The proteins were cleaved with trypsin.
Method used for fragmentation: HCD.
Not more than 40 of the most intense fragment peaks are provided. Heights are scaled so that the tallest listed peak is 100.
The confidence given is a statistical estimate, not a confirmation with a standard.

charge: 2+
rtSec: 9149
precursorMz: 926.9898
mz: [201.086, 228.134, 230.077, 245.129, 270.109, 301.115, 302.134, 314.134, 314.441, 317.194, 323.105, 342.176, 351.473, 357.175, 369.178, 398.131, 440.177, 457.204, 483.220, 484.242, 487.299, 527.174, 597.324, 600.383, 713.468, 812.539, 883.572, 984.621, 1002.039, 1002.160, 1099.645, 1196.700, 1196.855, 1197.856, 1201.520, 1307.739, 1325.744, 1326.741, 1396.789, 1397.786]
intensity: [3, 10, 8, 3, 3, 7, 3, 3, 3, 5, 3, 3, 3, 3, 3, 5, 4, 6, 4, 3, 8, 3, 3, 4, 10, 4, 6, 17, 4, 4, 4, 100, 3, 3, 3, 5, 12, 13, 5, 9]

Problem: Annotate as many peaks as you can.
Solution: [(317.194, "y3"), (487.299, "y5"), (600.383, "y6"), (713.468, "y7"), (812.539, "y8"), (883.572, "y9"), (984.621, "y10"), (1099.645, "y11"), (1196.700, "y12"), (1325.744, "y13"), (1396.789, "y14"), (228.134, "b3"), (342.176, "b4"), (457.204, "b5"), (1307.739, "y13-H2O"), (440.177, "b5-NH3"), (201.086, "int AE"), (230.077, "int ND"), (301.115, "int NDA"), (314.134, "int PDT"), (484.242, "int PDTAV"), (597.324, "int PDTAVL"), (1326.741, "y13 M+1")]

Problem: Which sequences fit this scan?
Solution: GGLNDAEPDTAVLLGLAAR
Posterior probability: 0.99

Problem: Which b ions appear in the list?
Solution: b3, b4 and b5.